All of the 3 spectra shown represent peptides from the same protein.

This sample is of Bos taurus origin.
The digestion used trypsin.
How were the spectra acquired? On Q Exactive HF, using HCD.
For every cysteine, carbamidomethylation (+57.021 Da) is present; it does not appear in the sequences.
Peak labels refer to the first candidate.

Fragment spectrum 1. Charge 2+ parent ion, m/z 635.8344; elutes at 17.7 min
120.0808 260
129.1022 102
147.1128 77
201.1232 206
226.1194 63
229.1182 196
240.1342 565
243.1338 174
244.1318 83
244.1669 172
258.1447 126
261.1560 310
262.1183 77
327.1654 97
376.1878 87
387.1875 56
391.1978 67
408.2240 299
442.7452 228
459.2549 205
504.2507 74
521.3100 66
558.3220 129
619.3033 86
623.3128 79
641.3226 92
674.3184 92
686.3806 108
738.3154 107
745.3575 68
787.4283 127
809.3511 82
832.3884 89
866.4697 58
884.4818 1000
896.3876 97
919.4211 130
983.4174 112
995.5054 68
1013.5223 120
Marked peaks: y_9+ at 884.48, b_3-H2O+ at 240.13, y_9++ at 442.75, internal SL at 201.12, y_5+ at 459.25, internal LE at 243.13, y_2+ at 244.17, y_6+ at 558.32, y_8+ at 787.43, b_3+ at 258.14, y_10+ at 1013.52, y_7+ at 686.38, y_1-H2O+ at 129.10, internal PTQ at 327.17, y_1+ at 147.11, y_10-H2O+ at 995.51, y_9-H2O+ at 866.47, b_4+ at 387.19
Candidate peptides: {"GSLEPTQVGSAPK": "high, 99%"}
Likely co-fragmented peptide: AAFSSASM[+15.9949]SGGAGR (2+, m/z 636.78): y_6+ at 504.25, y_8+ at 738.32, y_9+ at 809.35, y_10+ at 896.39, y_11+ at 983.42

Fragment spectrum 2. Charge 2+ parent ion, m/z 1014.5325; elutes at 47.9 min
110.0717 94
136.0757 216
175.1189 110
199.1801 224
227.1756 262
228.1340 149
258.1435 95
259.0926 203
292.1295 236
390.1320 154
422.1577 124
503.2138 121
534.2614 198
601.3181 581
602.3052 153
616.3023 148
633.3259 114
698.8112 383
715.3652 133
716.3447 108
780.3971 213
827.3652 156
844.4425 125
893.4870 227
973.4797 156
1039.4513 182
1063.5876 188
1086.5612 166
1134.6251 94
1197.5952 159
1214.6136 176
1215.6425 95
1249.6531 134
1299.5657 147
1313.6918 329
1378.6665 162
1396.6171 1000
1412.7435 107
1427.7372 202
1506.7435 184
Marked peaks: y_5+ at 601.32, y_11+ at 1313.69, b_2+ at 227.18, a_2+ at 199.18, b_12+ at 1427.74, y_10+ at 1214.61, y_9+ at 1086.56, y_10-NH3+ at 1197.60, y_8+ at 973.48, internal MEE at 390.13, b_5+ at 616.30, b_6+ at 715.37, y_7+ at 844.44, internal IMEE at 503.21, y_6+ at 716.34, y_12+ at 1412.74, y_2-H2O+ at 258.14
Candidate peptides: {"IIMEEVVQLEKDPDLEK": "high, 99%"}
Likely co-fragmented peptide: EEYVQEDAGIIFVGSTNR (2+, m/z 1013.99): y_1+ at 175.12, b_2+ at 259.09, b_3+ at 422.16, y_5+ at 534.26, y_6+ at 633.33, y_7+ at 780.40, y_8+ at 893.49, y_10+ at 1063.59, y_11+ at 1134.63, y_12+ at 1249.65, y_14+ at 1506.74

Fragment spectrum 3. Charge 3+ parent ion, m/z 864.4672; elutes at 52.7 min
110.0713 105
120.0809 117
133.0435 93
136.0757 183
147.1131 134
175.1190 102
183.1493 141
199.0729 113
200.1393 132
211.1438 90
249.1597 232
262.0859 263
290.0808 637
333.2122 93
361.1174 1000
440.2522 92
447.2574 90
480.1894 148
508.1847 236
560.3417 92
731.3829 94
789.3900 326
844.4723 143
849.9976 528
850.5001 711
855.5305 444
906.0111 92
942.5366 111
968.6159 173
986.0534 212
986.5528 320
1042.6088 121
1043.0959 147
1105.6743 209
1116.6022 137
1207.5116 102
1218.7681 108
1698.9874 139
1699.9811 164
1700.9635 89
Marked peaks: b_3+ at 361.12, y_17++ isotope at 850.50, b_2+ at 290.08, y_17++ at 850.00, y_8+ at 855.53, y_20++ isotope at 986.55, a_2+ at 262.09, b_4+ at 508.18, y_20++ at 986.05, y_10+ at 1105.67, y_9+ at 968.62, y_17+ isotope at 1699.98, a_4+ at 480.19, internal LP-CO at 183.15, y_17+ at 1698.99, y_1+ at 147.11, y_21++ at 1042.61, immonium F at 120.08, y_19++ at 942.54, y_11+ at 1218.77, immonium H at 110.07, a_1+ at 133.04, y_3+ at 333.21, y_5+ at 560.34, internal LP at 211.14, y_4+ at 447.26
Candidate peptides: {"CEAFLSGQPSGPAALHLPVVLNSVK": "fairly high, 90%"}

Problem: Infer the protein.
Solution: Envoplakin (EVPL, E1B9N6).